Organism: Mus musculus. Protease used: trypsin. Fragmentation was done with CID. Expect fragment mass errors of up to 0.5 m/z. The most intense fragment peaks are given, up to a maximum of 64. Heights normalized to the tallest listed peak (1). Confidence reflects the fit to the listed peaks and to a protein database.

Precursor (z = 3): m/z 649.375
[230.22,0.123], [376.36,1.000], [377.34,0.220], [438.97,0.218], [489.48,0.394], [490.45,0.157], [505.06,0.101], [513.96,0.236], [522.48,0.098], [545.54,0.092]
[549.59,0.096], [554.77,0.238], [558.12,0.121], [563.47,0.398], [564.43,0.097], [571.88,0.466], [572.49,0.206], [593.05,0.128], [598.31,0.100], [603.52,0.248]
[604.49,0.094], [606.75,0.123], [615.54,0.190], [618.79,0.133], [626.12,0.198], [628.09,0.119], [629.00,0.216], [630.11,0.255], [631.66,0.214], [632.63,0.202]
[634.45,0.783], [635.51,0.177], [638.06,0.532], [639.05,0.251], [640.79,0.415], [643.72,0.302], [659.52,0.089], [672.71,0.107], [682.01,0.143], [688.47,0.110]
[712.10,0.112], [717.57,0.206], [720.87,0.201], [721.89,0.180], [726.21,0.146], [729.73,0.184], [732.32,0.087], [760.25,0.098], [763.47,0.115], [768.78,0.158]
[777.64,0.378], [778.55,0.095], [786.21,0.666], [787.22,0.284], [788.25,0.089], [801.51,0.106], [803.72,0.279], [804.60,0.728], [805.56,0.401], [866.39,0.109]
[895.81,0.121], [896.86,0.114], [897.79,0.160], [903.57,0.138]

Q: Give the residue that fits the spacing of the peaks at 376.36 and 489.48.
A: Taking the difference yields 113.12, in agreement with leucine or isoleucine (L/I), residue mass 113.08.

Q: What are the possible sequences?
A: SQDK(tmt)LNQVSNNIK(tmt)
Reliability: 0.99
Runners-up: none in contention

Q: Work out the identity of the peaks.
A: y1 (376.36) | y2 (489.48) | y3 (603.52) | y4 (717.57) | y5 (804.60) | y6 (903.57) | y9^2+ (630.11) | y11^2+ (866.39) | b4 (688.47) | b5 (801.51) | b7^2+ (522.48) | b8^2+ (571.88) | b9^2+ (615.54) | b10^2+ (672.71) | b11^2+ (729.73) | b12^2+ (786.21) | precursor-H2O^3+ (643.72) | y1 13C (377.34) | y2 13C (490.45) | y3 13C (604.49) | y5 13C (805.56)